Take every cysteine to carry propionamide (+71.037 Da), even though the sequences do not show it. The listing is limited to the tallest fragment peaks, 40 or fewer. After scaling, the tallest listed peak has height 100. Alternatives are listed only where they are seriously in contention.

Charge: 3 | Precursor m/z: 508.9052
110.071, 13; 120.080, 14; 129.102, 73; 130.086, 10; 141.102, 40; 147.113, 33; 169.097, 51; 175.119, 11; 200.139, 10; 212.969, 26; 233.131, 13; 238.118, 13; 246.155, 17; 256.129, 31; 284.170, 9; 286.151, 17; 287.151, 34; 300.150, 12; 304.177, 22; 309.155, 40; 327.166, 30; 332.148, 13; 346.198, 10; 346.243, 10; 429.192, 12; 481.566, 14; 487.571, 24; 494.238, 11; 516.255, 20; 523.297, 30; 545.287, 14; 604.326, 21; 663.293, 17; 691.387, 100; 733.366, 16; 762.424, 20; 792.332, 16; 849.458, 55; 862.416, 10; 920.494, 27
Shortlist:
- FRPDM[+15.9949]EEEEAKK	confident
Modified residues: oxidation on M5
Monoisotopic mass: 1523.6926 Da
Bonds covered: 7 of 11
From protein: Proteasome subunit beta type-7 (PSMB7, Q2TBP0)
Residues: 185-196
Measured neutral mass: 1523.694 Da
Stretches of unproven order: F1-R2, P3-D4, A10-K11
Matched peaks:
120.08 → Imm-F
129.10 → y1-H2O
130.09 → y1-NH3
147.11 → y1
287.15 → b2-NH3
304.18 → b2
332.15 → b5²⁺
346.24 → y3
487.57 → parent-CH4SO³⁺
516.26 → b4
604.33 → y5
663.29 → b5
733.37 → y6
792.33 → b6
862.42 → y7

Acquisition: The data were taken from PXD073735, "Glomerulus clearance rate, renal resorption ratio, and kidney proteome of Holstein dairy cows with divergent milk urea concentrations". Source species: Bos taurus. Conditions of this sample: strain: German Holstein; material: kidney cortex and medulla; medium: total mixed ration, 15% crude protein. Protein digestion was performed with trypsin. The measurements were made on Q Exactive HF.